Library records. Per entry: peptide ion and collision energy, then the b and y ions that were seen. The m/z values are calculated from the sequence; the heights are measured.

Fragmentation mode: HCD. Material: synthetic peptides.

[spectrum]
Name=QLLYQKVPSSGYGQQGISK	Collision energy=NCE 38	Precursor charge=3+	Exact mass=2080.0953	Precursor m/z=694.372
# ProductMz,Rel. Int.,ion
147.113,86,y1
234.145,96,y2
242.150,63,b2
347.229,9,y3
355.234,35,b3
404.250,40,y4
518.297,11,b4
532.309,15,y5
717.389,65,y7
718.381,40,y14^2+
937.474,30,y9
1024.506,29,y10
1111.538,12,y11
1208.591,100,y12

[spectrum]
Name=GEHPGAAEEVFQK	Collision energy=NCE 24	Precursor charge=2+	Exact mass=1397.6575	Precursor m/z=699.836
# ProductMz,Rel. Int.,ion
147.113,11,y1
275.171,7,y2
324.130,100,b3
421.183,4,b4
422.240,10,y3
478.204,2,b5
489.220,2,b10^2+
521.308,5,y4
538.275,18,y10^2+
549.242,7,b6
606.804,52,y11^2+
620.279,4,b7
626.783,3,b12^2+
671.325,6,y12^2+
749.321,3,b8
779.393,4,y6
850.430,5,y7
878.364,8,b9
921.468,4,y8
977.432,14,b10
978.489,11,y9
1075.542,90,y10
1124.501,10,b11
1212.601,2,y11
1252.559,9,b12

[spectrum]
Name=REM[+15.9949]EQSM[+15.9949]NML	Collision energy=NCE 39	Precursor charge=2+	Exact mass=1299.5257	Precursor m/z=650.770
# ProductMz,Rel. Int.,ion
132.102,15,y1
263.142,20,y2
286.151,8,b2
345.647,13,b5^2+
389.163,20,b6^2+
433.186,27,b3
562.229,68,b4
690.288,100,b5
777.320,64,b6
924.355,39,b7
1038.398,53,b8

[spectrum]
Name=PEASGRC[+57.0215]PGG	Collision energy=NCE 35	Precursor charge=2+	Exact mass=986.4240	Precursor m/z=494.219
# ProductMz,Rel. Int.,ion
227.103,38,b2
230.114,14,y3
603.267,10,y6
690.299,33,y7
761.336,100,y8
890.378,73,y9

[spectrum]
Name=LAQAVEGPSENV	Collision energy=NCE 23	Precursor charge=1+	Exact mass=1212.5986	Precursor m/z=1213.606
# ProductMz,Rel. Int.,ion
313.187,2,b3
384.224,6,b4
483.293,13,b5
545.257,39,y5
602.278,100,y6
612.335,24,b6
669.357,21,b7
731.321,79,y7
766.409,3,b8
830.389,22,y8
853.441,10,b9
901.426,12,y9
982.484,35,b10
1029.485,13,y10
1096.527,26,b11
1100.522,2,y11

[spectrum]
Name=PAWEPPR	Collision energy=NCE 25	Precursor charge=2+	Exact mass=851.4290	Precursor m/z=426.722
# ProductMz,Rel. Int.,ion
169.097,39,b2
175.119,4,y1
272.172,1,y2
342.677,6,y5^2+
355.176,11,b3
369.224,58,y3
378.195,1,y6^2+
484.219,14,b4
498.267,26,y4
581.272,1,b5
678.325,1,b6
684.346,100,y5
755.383,55,y6

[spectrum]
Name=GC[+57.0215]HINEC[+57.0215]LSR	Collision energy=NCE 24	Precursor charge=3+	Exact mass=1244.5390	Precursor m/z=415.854
# ProductMz,Rel. Int.,ion
175.119,16,y1
188.121,3,y3^2+
262.151,66,y2
268.136,12,y4^2+
291.626,4,b5^2+
355.118,16,b3
356.148,20,b6^2+
375.235,100,y3
436.163,3,b7^2+
468.202,16,b4
514.751,4,y8^2+
535.266,58,y4
582.245,16,b5
664.308,16,y5
711.288,26,b6
871.319,8,b7

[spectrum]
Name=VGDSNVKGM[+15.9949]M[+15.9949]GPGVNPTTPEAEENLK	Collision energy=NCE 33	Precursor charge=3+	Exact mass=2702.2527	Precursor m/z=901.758
# ProductMz,Rel. Int.,ion
147.113,11,y1
157.097,7,b2
260.197,5,y2
272.124,7,b3
374.240,9,y3
465.232,18,y8^2+
473.199,14,b5
503.282,13,y4
515.756,6,y9^2+
554.742,4,b11^2+
572.267,18,b6
603.268,5,b12^2+
614.806,8,y11^2+
631.779,9,b13^2+
632.325,10,y5
681.313,5,b14^2+
700.362,7,b7
703.362,15,y6
738.334,7,b15^2+
757.384,4,b8
832.405,6,y7
837.385,4,b17^2+
904.419,12,b9
929.457,100,y8
1030.505,25,y9
1108.476,9,b11
1131.553,11,y10
1228.606,53,y11
1342.649,17,y12
1361.619,5,b14
1475.662,7,b15

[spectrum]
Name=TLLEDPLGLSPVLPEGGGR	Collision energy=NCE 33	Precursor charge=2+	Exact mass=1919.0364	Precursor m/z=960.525
# ProductMz,Rel. Int.,ion
175.119,17,y1
215.139,66,b2
232.140,3,y2
328.223,17,b3
346.183,18,y4
457.266,7,b4
572.279,100,y6
669.345,5,b6
674.883,9,y14^2+
685.363,22,y7
782.429,5,b7
784.431,6,y8
839.451,7,b8
881.484,67,y9
952.535,11,b9
968.516,67,y10
1039.567,6,b10
1081.600,21,y11
1138.621,37,y12
1235.688,5,b12
1251.706,7,y13
1348.758,58,y14
1348.772,58,b13
1463.785,9,y15
1592.828,6,y16

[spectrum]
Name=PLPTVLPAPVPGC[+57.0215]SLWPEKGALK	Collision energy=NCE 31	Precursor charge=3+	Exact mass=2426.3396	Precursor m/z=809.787
# ProductMz,Rel. Int.,ion
147.113,9,y1
211.144,28,b2
260.197,2,y2
331.234,3,y3
371.727,5,y7^2+
388.255,8,y4
409.245,6,b4
464.766,3,y8^2+
508.313,18,b5
516.350,5,y5
621.397,24,b6
721.877,67,y13^2+
742.446,41,y7
789.487,12,b8
819.937,34,y15^2+
855.456,10,y16^2+
903.982,100,y17^2+
928.525,15,y8
960.524,31,y18^2+
985.608,7,b10
1041.609,3,y9
1109.109,11,y21^2+
1128.641,3,y10
1288.672,3,y11
1345.693,3,y12
1442.746,35,y13
1638.867,7,y15

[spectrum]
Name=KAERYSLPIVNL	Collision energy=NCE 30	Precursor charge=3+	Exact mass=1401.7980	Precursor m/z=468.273
# ProductMz,Rel. Int.,ion
132.102,30,y1
200.139,7,b2
246.145,22,y2
329.182,1,b3
345.213,2,y3
368.193,1,b6^2+
424.735,30,b7^2+
473.261,96,b8^2+
485.283,1,b4
529.803,100,b9^2+
555.350,1,y5
579.338,23,b10^2+
636.359,9,b11^2+
637.859,1,y11^2+
648.346,1,b5
735.378,1,b6
848.462,13,b7
945.515,1,b8
1058.599,8,b9
1157.668,1,b10